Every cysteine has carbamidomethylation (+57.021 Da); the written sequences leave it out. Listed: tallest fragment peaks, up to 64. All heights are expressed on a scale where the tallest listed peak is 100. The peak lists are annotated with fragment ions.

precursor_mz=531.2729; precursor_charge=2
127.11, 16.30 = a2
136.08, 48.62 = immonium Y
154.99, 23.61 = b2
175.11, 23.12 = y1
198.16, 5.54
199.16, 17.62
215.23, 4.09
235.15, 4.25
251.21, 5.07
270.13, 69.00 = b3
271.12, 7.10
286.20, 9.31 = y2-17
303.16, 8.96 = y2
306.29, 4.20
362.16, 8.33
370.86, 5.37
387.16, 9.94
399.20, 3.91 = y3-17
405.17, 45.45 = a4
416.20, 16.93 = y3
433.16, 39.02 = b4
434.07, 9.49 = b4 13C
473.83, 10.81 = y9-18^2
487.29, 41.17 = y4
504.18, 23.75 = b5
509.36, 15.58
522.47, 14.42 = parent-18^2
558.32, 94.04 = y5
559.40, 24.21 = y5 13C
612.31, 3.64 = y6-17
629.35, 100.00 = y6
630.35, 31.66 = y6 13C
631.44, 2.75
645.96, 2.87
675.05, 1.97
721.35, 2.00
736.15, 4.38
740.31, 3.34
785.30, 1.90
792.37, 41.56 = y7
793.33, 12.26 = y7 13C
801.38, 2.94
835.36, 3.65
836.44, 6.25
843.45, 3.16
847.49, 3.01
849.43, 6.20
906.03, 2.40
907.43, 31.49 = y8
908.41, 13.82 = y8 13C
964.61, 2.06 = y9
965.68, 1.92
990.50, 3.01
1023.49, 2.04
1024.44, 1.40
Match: [+26.0157]-AGDYAAALQR (confidence 90%)
PTMs: an acetaldehyde adduct on the N-terminus
Explained intensity: 84%
Backbone bonds with an ion: 9 of 9
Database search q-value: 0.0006
Protein: Sarcalumenin (srl, A0AUR2)
Organism: Danio rerio
Neutral mass: 1060.531 Da
Residues whose order the peaks leave open: none

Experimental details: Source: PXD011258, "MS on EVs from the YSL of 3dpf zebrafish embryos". The material is from Danio rerio. The sample: material: extracellular vesicles. Proteolysis was carried out with trypsin. The peptide ions were fragmented by HCD; the mass spectrometer was LTQ Orbitrap. The fragment scans are low resolution (about ±0.5 m/z).